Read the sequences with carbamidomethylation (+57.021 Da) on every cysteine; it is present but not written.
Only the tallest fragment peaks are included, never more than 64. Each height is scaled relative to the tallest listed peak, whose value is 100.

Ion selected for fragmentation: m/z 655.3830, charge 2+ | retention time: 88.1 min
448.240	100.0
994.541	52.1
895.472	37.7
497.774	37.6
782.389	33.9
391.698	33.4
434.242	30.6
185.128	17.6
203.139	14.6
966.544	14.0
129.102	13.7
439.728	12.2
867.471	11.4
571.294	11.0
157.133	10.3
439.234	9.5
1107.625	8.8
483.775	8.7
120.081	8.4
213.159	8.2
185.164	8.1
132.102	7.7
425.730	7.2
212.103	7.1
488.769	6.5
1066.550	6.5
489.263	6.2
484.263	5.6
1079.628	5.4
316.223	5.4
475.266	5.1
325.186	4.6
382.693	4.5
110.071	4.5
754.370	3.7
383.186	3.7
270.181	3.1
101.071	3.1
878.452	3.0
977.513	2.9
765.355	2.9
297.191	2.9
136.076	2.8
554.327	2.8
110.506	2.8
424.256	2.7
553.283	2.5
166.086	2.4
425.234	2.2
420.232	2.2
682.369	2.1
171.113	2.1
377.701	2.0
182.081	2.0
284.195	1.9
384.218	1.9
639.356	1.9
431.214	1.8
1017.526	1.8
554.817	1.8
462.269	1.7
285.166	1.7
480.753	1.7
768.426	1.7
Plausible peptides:
1) QRQASPNIVIAL 99%
Mods: none | Share of listed intensity explained: 75% | Bonds covered: 8 of 11 | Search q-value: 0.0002 | Order not fixed by the main ion series: Q1-R2, Q3-A4, P6-N7
Assigned peaks: 448.240 -> b8^2 | 994.541 -> b9 | 895.472 -> b8 | 497.774 -> b9^2 | 782.389 -> b7 | 391.698 -> b7^2 | 185.128 -> y2-18 | 203.139 -> y2 | 966.544 -> a9 | 439.728 -> b8-17^2 | 571.294 -> b5 | 439.234 -> b8-18^2 | 1107.625 -> b10 | 213.159 -> internal IV | 185.164 -> internal IV-28 | 132.102 -> y1 | 212.103 -> internal PN | 488.769 -> b9-18^2 | 489.263 -> b9-17^2 | 484.263 -> b4 | 1079.628 -> a10 | 316.223 -> y3 | 325.186 -> internal PNI | 382.693 -> b7-18^2 | 383.186 -> b7-17^2 | 101.071 -> a1 | 878.452 -> b8-17 | 977.513 -> b9-17 | 424.256 -> internal PNIV | 553.283 -> b5-18 | 284.195 -> internal VIA | 285.166 -> b2

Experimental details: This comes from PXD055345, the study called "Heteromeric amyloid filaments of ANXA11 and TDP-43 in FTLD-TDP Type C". The specimen is from Homo sapiens. Digestion: chymotrypsin. The instrument in this experiment was Q Exactive Plus; ions were fragmented by HCD.